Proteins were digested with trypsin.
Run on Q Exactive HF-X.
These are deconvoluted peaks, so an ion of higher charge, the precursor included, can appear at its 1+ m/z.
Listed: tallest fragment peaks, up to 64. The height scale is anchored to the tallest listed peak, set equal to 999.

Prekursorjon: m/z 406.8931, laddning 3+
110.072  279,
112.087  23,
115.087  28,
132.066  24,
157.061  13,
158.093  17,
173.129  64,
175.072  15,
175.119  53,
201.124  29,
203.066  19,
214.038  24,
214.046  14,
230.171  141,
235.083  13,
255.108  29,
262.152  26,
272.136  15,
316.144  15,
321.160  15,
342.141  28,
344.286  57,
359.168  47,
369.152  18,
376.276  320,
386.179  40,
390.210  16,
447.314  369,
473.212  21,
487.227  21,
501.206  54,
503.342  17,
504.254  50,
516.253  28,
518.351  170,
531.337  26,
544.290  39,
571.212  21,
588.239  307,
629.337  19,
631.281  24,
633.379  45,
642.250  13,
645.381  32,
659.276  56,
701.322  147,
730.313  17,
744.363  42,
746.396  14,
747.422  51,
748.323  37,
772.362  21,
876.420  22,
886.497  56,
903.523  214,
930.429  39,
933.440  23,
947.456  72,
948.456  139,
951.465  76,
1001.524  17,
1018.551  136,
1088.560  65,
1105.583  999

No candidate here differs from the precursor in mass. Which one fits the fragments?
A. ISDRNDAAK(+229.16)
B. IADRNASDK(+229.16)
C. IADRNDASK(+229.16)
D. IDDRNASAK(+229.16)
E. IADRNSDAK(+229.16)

A = ISDRNDAAK(+229.16). Matches (b and y ions) = 11 for A, 2 for B, 2 for C, 4 for D and 4 for E.

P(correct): 0.99
Interpreted peaks: R-17 immonium 112.087, a2 173.129, SD-28 internal 175.072, b2 201.124, SD internal 203.066, tag ion 230.171, DR internal 272.136, SDR internal 359.168, y1 376.276, DRN internal 386.179, y2 447.314, SDRN internal 473.212, DRND internal 501.206, y3 518.351, y8-18(2+) 544.290, y4 633.379, b6 701.322, a7 744.363, y5 747.422, b7 772.362, y6-17 886.497, y6 903.523, y7-17 1001.524, y7 1018.551, y8-17 1088.560, y8 1105.583